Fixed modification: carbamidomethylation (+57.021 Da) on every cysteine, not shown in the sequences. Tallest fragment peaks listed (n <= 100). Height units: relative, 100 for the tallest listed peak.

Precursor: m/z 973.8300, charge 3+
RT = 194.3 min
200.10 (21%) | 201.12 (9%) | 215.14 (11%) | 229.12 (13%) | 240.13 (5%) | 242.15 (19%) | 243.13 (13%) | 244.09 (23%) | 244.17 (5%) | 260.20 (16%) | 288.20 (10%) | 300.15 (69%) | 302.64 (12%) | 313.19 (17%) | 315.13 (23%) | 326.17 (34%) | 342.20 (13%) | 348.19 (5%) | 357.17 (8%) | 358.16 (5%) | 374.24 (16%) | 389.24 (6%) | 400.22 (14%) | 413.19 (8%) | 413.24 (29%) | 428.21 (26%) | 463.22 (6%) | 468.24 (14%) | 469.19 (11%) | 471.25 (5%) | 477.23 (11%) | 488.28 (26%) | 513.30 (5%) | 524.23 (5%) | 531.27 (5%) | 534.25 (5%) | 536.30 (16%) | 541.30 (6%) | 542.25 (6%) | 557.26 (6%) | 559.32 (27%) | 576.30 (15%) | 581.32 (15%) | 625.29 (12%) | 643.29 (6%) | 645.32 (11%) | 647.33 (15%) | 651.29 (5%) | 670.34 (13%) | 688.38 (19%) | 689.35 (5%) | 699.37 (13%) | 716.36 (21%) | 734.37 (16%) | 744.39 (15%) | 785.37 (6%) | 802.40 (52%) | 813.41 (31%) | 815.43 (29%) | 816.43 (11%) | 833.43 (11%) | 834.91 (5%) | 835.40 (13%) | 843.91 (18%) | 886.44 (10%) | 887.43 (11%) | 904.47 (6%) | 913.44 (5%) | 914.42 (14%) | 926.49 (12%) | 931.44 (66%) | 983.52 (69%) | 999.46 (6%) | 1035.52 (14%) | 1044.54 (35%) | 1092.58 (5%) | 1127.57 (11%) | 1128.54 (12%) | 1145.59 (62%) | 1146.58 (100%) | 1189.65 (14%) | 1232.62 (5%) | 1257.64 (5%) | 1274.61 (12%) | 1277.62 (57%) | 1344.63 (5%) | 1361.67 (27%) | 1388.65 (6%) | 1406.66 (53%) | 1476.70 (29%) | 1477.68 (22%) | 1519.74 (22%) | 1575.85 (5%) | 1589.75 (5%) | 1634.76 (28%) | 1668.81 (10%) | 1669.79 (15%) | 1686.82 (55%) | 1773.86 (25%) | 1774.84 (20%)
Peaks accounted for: 200.10: int. AQ; 201.12: int. LS; 215.14: int. TL; 229.12: int. VE; 242.15: int. QL; 243.13: int. EI; 244.09: int. EN; 260.20: y2; 300.15: b3; 313.19: int. AQL; 315.13: int. NEA; 326.17: int. PLD; 342.20: int. VEI; 348.19: int. IYA; 357.17: int. LEN; 374.24: y3; 400.22: int. AQLS; 413.24: b4; 471.25: y4-NH3; 477.23: int. EIYA; 488.28: y4; 542.25: int. PLDSE; 559.32: y5; 576.30: b5; 643.29: int. PLDSET; 647.33: b6; 670.34: y6-H2O; 688.38: y6; 716.36: b7-H2O; 734.37: b7; 785.37: y7-NH3; 802.40: y7; 815.43: b8-H2O; 833.43: b8; 834.91: y15-H2O++; 835.40: y15-NH3++; 843.91: y15++; 887.43: y16++; 904.47: b9; 913.44: y8-H2O; 914.42: y8-NH3; 931.44: y8; 1044.54: y9; 1127.57: y10-H2O; 1128.54: y10-NH3; 1145.59: y10; 1274.61: y11; 1344.63: y12-NH3; 1361.67: y12; 1476.70: y13; 1589.75: y14; 1668.81: y15-H2O; 1669.79: y15-NH3; 1686.82: y15; 1773.86: b17
Match: AVEIYASVAQLSPLDSETLENEANNIK isolated at M+1 - 0.90
Modified residues: none
Calculated monoisotopic mass: 2917.4557 Da
Protein match: Laminin subunit gamma-1 (LAMC1, P11047)
Residues: 1264-1290
Precursor neutral mass: 2918.468 Da (M+1 peak)
Order taken from the database: A1-E3, Q10-L11, I26-K27

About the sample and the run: Taxonomy: Homo sapiens. The sample: strain: OVISE; material: cultured cells; genotype: ARID1A mutant with tet-inducible wild-type ARID1A; treatment: doxycycline (ARID1A induction); dose: 1 µg/ml; time: 96 h; medium: RPMI 1640 with 10% fetal calf serum. The protease here was trypsin. Fragmentation by HCD.